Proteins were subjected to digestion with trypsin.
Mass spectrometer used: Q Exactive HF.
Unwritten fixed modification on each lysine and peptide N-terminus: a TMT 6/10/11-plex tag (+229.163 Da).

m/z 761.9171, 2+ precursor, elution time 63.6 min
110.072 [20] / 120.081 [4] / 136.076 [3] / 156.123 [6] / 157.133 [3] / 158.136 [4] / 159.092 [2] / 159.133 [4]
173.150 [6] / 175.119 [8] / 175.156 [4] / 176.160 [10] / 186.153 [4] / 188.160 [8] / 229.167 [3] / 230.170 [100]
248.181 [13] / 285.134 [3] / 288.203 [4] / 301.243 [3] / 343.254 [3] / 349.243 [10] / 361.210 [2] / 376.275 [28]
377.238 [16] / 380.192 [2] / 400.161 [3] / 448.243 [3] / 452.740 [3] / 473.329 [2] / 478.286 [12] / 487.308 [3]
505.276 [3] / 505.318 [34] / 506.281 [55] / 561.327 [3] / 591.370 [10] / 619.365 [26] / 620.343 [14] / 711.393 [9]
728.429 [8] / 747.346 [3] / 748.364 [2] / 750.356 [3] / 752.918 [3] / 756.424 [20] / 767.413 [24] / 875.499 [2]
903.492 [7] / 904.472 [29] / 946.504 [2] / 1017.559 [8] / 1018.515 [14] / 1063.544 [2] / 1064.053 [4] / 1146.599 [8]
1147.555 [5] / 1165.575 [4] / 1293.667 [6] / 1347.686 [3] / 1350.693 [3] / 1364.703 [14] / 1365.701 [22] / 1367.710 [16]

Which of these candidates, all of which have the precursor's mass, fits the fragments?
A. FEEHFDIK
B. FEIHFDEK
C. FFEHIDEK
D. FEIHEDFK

Answer: B
The number of matched b and y ions is 6 for A, 15 for B, 8 for C and 11 for D.

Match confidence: near certain
Fragment matches:
y1 376.28
y2 505.32
y3 620.34
y4 767.41
y5 904.47
y5++ 452.74
y6 1017.56
y7 1146.60
b1 377.24
b2 506.28
b3 619.37
b4 756.42
b5 903.49
b6 1018.52
b7 1147.56
y2-H2O 487.31
a1 349.24
a2 478.29
a3 591.37
a4 728.43
a5 875.50
parent-H2O++ 752.92
int HF 285.13
int EIH 380.19
int HFD 400.16
imm. H 110.07
imm. F 120.08
tag ion 230.17